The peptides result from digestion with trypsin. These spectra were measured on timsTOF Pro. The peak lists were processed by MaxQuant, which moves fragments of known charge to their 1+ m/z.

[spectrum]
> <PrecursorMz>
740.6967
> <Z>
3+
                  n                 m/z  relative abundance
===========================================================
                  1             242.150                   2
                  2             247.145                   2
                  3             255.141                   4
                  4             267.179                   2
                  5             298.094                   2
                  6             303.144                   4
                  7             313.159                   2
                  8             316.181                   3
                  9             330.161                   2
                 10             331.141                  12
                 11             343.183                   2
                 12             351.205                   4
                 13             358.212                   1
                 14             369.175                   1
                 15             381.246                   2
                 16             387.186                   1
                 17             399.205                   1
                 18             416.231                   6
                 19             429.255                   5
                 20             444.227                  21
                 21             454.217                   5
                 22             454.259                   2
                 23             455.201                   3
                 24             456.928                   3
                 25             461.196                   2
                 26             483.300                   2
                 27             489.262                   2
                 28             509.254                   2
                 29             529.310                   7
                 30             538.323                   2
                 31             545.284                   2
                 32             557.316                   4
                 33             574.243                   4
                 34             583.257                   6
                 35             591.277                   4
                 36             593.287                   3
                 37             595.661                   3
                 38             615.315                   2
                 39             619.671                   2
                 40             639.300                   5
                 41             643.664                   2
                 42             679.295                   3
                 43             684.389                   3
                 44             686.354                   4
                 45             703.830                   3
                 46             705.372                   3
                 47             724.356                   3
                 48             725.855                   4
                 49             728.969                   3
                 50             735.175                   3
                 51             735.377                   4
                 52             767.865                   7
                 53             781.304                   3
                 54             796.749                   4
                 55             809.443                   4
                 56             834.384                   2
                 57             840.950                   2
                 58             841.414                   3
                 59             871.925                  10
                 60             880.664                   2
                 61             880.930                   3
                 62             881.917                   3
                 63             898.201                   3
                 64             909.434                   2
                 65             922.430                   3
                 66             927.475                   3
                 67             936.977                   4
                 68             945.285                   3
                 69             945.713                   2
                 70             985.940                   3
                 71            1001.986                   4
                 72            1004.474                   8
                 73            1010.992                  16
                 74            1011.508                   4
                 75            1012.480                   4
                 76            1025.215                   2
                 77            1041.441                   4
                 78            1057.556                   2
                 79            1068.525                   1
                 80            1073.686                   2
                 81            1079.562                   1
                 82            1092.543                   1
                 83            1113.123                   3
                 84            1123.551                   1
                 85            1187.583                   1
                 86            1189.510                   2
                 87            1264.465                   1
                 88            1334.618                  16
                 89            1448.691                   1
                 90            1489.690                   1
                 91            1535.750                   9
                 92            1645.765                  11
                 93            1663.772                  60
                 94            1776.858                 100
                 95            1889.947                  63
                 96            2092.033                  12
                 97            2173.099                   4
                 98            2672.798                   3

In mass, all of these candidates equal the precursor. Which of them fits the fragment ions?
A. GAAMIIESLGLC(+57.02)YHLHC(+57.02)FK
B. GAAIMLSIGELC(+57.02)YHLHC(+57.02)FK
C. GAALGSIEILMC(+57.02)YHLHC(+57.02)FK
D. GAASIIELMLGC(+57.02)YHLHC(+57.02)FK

The answer is A. Matching b and y ions: 17 for A, 12 for B, 6 for C and 7 for D.

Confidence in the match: confident
Matched peaks:
298.09 HC(+57.02) internal
331.14 b_4+
387.19 ESLG internal
416.23 a_5+
429.26 AMII internal
444.23 b_5+
454.22 y_3+
557.32 b_6+
574.24 y_4-NH3+
591.28 y_4+
639.30 y_9++
686.35 b_7+
724.36 y_11++
767.87 y_12++
841.41 y_6+
936.98 y_15-NH3++
1001.99 y_16-H2O++
1004.47 y_7+
1010.99 y_16++
1334.62 y_10+
1645.77 y_13-H2O+
1663.77 y_13+
1776.86 y_14+
1889.95 y_15+
2092.03 y_17+